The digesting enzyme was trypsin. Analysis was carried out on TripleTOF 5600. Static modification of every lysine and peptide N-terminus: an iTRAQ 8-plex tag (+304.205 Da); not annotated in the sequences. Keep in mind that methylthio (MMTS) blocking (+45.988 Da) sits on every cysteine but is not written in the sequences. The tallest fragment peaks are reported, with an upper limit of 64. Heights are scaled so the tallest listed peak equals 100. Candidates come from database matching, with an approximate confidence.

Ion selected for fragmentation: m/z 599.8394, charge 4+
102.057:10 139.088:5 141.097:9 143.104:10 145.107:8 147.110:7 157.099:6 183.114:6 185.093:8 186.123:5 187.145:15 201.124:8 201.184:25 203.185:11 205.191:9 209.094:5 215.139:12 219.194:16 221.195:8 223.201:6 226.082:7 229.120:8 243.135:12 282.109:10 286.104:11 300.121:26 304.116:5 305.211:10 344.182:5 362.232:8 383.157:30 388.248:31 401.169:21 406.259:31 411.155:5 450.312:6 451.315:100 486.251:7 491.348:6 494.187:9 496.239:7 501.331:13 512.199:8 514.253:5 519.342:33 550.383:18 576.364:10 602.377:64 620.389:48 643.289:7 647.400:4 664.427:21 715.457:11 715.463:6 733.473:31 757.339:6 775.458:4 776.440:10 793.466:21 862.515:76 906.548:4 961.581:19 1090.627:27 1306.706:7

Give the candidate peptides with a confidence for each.
TITLEVEPSDTIENVK, probability 99%

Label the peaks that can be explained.
185.093 internal PS, 187.145 internal IT-CO, 215.139 internal IT, 243.135 internal LE, 305.211 tag ion, 344.182 internal TLE, 406.259 b1, 451.315 y1, 491.348 a2, 501.331 b2-H2O, 519.342 b2, 550.383 y2, 602.377 b3-H2O, 620.389 b3, 643.289 internal PSDTIE, 647.400 y3-NH3, 664.427 y3, 715.463 b4-H2O, 733.473 b4, 775.458 y4-H2O, 776.440 y4-NH3, 793.466 y4, 862.515 b5, 906.548 y5, 961.581 b6, 1090.627 b7, 1306.706 y9